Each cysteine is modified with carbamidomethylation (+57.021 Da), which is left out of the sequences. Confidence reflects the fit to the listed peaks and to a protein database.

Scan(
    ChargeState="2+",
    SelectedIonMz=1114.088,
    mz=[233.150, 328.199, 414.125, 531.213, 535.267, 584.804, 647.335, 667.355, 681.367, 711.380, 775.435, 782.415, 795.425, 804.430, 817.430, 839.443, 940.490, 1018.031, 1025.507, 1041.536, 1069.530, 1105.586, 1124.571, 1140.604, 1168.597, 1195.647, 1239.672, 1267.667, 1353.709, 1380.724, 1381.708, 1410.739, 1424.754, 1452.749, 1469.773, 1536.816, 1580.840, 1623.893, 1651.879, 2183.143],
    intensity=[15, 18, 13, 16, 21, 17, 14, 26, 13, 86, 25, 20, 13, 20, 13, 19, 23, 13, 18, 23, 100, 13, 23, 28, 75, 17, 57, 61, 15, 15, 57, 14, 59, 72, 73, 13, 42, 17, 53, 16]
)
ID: TPRIQDAGTEVVNAKAGAGSATL
Match confidence: 99%
Chemical formula: C93H159N29O34
Calculated mass: 2226.1604 Da
Share of listed intensity explained: 74%
Bonds covered: 12 of 22
Protein: Malate dehydrogenase, mitochondrial (mdh-2, O02640)
Location: 231-253
Organism: Caenorhabditis elegans
Matched peaks:
233.150: y2
328.199: internal AKAG
584.804: b11^2+
647.335: y8
681.367: internal PRIQDA
711.380: b6
775.435: y9
782.415: b7
839.443: b8
940.490: b9
1041.536: a10
1069.530: b10
1105.586: parent-NH3^2+
1140.604: a11
1168.597: b11
1239.672: a12
1267.667: b12
1353.709: a13
1381.708: b13
1424.754: a14
1452.749: b14
1580.840: b15
1623.893: a16
1651.879: b16

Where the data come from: The sample was sourced from Caenorhabditis elegans. Sample details: strain: syp-4::ha(ie29); gfp::cosa-1(meIs8); genotype: HA-tagged SYP-4, GFP-tagged COSA-1; material: meiotic nuclei from germline; time: young adult (48 hours after L1); medium: peptone-enriched nematode growth medium with E. coli OP50; treatment: bait: anti-HA antibody (SYP-4::HA); extract: anti-HA immunoprecipitation, in-gel digestion. For digestion, chymotrypsin was used.